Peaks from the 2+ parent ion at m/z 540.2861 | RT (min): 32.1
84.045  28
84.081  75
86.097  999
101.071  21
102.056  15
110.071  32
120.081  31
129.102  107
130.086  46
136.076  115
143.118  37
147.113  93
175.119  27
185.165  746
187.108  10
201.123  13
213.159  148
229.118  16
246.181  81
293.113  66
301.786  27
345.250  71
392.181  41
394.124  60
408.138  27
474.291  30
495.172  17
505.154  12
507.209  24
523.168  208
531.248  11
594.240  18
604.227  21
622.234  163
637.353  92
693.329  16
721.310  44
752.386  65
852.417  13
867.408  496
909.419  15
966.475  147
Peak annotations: immonium E-H2O (84.05) | immonium K-NH3 (84.08) | immonium L/I (86.10) | immonium E (102.06) | y1-H2O (129.10) | y1-NH3 (130.09) | immonium Y (136.08) | y1 (147.11) | a2 (185.17) | internal-EV-CO (201.12) | b2 (213.16) | internal-EV (229.12) | y2 (246.18) | internal-YE (293.11) | y3 (345.25) | internal-YEV (392.18) | internal-DDY (394.12) | internal-DYE (408.14) | y4 (474.29) | internal-DYEV (507.21) | internal-DDYE (523.17) | y5 (637.35) | y6 (752.39) | y7 (867.41) | y8 (966.48)
ID: IVDDYEVVK
P(correct): 99%
Elemental formula: C49H78N10O17; Mass error: +2.8 ppm; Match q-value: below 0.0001; Species: Sordaria macrospora; Precursor neutral mass: 1078.558 Da; Order taken from the database: none

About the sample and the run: Material from Sordaria macrospora was analysed. Sample details: strain: R19027 (wild type); genotype: wild type; genome: PRJNA391581; material: mycelium; time: 7 days; medium: BMM liquid medium; method: trypsin digestion, pH 8. Proteolysis: trypsin.